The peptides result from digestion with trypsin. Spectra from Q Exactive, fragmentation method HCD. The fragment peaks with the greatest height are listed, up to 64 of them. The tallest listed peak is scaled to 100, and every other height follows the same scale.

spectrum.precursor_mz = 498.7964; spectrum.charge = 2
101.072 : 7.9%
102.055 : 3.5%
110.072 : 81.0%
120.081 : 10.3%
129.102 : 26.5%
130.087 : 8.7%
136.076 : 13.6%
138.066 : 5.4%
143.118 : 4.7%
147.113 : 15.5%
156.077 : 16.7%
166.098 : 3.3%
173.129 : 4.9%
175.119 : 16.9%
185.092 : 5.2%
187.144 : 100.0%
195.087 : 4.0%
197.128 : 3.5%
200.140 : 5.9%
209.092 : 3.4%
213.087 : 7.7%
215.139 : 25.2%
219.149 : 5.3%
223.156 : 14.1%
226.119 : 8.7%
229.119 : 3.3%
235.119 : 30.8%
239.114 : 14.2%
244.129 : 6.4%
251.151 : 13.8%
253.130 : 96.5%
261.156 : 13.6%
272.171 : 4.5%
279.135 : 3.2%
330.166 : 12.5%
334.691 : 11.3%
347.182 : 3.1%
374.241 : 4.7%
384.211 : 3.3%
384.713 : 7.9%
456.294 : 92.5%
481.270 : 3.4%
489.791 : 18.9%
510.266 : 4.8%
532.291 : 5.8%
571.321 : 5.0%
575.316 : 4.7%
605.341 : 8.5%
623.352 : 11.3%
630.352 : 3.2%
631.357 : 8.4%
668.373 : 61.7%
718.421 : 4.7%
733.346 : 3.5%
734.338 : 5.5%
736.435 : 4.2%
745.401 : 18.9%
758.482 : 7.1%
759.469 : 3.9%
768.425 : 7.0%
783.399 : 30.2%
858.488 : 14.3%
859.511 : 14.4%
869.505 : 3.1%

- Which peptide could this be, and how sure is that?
  #1 HTTLGLLNK (prob. 0.99)

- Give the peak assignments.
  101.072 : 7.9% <?>
102.055 : 3.5% <?>
110.072 : 81.0% <immonium H>
120.081 : 10.3% <?>
129.102 : 26.5% <y1-18>
130.087 : 8.7% <y1-17>
136.076 : 13.6% <?>
138.066 : 5.4% <?>
143.118 : 4.7% <?>
147.113 : 15.5% <y1>
156.077 : 16.7% <?>
166.098 : 3.3% <?>
173.129 : 4.9% <?>
175.119 : 16.9% <?>
185.092 : 5.2% <?>
187.144 : 100.0% <?>
195.087 : 4.0% <?>
197.128 : 3.5% <?>
200.140 : 5.9% <?>
209.092 : 3.4% <?>
213.087 : 7.7% <?>
215.139 : 25.2% <?>
219.149 : 5.3% <?>
223.156 : 14.1% <?>
226.119 : 8.7% <?>
229.119 : 3.3% <?>
235.119 : 30.8% <?>
239.114 : 14.2% <b2>
244.129 : 6.4% <y2-17>
251.151 : 13.8% <?>
253.130 : 96.5% <?>
261.156 : 13.6% <y2>
272.171 : 4.5% <?>
279.135 : 3.2% <?>
330.166 : 12.5% <?>
334.691 : 11.3% <?>
347.182 : 3.1% <?>
374.241 : 4.7% <y3>
384.211 : 3.3% <?>
384.713 : 7.9% <?>
456.294 : 92.5% <?>
481.270 : 3.4% <?>
489.791 : 18.9% <parent-18(2+)>
510.266 : 4.8% <b5>
532.291 : 5.8% <?>
571.321 : 5.0% <?>
575.316 : 4.7% <?>
605.341 : 8.5% <b6-18>
623.352 : 11.3% <b6>
630.352 : 3.2% <?>
631.357 : 8.4% <?>
668.373 : 61.7% <?>
718.421 : 4.7% <b7-18>
733.346 : 3.5% <?>
734.338 : 5.5% <?>
736.435 : 4.2% <b7>
745.401 : 18.9% <?>
758.482 : 7.1% <y7>
759.469 : 3.9% <?>
768.425 : 7.0% <?>
783.399 : 30.2% <?>
858.488 : 14.3% <?>
859.511 : 14.4% <?>
869.505 : 3.1% <?>

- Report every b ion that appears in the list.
  b2, b5, b6 and b7.

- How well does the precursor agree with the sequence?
  By calculation the m/z is 498.7955, which means an error of +1.9 ppm.

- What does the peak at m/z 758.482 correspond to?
  It is y7 at m/z 758.482: the last 7 residues (TLGLLNK), charge 1+.

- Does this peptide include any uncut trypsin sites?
  None present.